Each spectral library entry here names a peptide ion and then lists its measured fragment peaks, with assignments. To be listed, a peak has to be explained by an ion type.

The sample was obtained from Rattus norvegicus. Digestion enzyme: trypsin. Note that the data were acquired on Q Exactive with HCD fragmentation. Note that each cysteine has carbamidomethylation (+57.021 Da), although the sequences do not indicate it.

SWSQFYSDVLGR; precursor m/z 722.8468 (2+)
143.118 ... 82 internal LG-CO
158.093 ... 45 y_1-NH3
159.092 ... 270 W immonium
171.113 ... 71 internal LG
175.119 ... 234 y_1
185.165 ... 309 internal VL-CO
198.088 ... 59 internal SQ-H2O
213.160 ... 257 internal VL
216.097 ... 252 internal SQ
232.141 ... 168 y_2
246.124 ... 777 a_2
274.118 ... 722 b_2
345.226 ... 149 y_3
361.153 ... 96 b_3
363.165 ... 68 internal SQF
444.293 ... 222 y_4
559.320 ... 81 y_5
646.349 ... 420 y_6
809.413 ... 826 y_7
956.479 ... 799 y_8
1066.532 ... 47 y_9-H2O
1067.519 ... 104 y_9-NH3
1084.543 ... 294 y_9
1154.558 ... 69 y_10-NH3
1171.573 ... 1000 y_10
Assignment confidence: 99%